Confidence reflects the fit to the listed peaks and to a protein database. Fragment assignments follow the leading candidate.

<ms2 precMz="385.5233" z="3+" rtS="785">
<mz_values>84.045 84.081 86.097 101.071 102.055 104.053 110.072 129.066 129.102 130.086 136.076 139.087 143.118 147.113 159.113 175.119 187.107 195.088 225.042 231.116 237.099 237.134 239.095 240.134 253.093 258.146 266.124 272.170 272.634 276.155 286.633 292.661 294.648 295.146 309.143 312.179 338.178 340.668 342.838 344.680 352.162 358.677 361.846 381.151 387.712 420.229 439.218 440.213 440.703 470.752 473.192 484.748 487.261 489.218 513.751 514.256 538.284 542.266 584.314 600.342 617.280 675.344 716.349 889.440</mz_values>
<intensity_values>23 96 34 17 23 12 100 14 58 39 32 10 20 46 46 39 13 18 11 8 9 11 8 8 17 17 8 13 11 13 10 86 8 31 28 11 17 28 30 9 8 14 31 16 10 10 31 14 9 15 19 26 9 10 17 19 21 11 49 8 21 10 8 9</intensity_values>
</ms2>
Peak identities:
84.05  immonium E-H2O
84.08  immonium K-NH3
101.07  a2
102.06  immonium E
110.07  immonium H
129.07  b2
129.10  y1-H2O
130.09  y1-NH3
136.08  immonium Y
147.11  y1
258.15  y2-H2O
266.12  b3
276.16  y2
309.14  b6^2
338.18  y5^2
342.84  y8^3
352.16  int(HDV)
358.68  b7^2
361.85  y9^3
381.15  b4
387.71  y6^2
439.22  y3
440.21  b8^2
489.22  int(HDVH)
513.75  y8^2
514.26  y8^2 M+1
538.28  y4
542.27  y9^2
617.28  b6
675.34  y5
716.35  b7
889.44  y7
Peptide call: AGHDVHVYEK (prob. 0.99)
Calculated mass: 1153.5516 Da | Precursor mass error: -3.1 ppm | Neutral mass: 1153.548 Da

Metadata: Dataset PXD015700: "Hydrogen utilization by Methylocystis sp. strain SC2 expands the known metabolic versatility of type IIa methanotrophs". Sample source (organism): Methylocystis hydrogenophila. enzyme=trypsin. The instrument was Q Exactive.